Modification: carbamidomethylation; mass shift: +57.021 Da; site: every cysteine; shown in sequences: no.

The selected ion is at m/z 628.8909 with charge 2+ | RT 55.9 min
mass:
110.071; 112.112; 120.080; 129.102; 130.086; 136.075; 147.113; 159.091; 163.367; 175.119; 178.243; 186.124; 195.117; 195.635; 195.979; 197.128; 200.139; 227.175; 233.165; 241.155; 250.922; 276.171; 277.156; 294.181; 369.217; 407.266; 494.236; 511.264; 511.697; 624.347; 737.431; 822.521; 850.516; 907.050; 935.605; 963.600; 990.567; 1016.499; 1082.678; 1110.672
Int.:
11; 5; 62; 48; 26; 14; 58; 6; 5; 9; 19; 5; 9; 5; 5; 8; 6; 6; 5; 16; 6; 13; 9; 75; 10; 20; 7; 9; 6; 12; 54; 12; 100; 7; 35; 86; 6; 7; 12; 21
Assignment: [Delta:H(2)C(2)]-NVRDILLLFK
Posterior probability: 0.75
Explained peaks: 850.516 (b7), 963.600 (b8), 294.181 (y2), 120.080 (Imm-F), 147.113 (y1), 737.431 (b6), 129.102 (y1-18), 935.605 (a8), 130.086 (y1-17), 1110.672 (b9), 407.266 (y3), 276.171 (y2-18), 624.347 (b5), 822.521 (a7), 1082.678 (a9), 369.217 (b6^2+), 511.264 (b4), 277.156 (y2-17), 494.236 (b4-17), 227.175 (int. IL)

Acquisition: This one is from Prevotella intermedia ATCC 25611 = DSM 20706. Sample details: strain: ATCC 25611; medium: brain-heart infusion and tryptic soy broth with hemin, vitamin K and cysteine; time: 24 h growth. The peptides result from digestion with trypsin. Measurements were performed with Orbitrap Fusion Lumos as the instrument.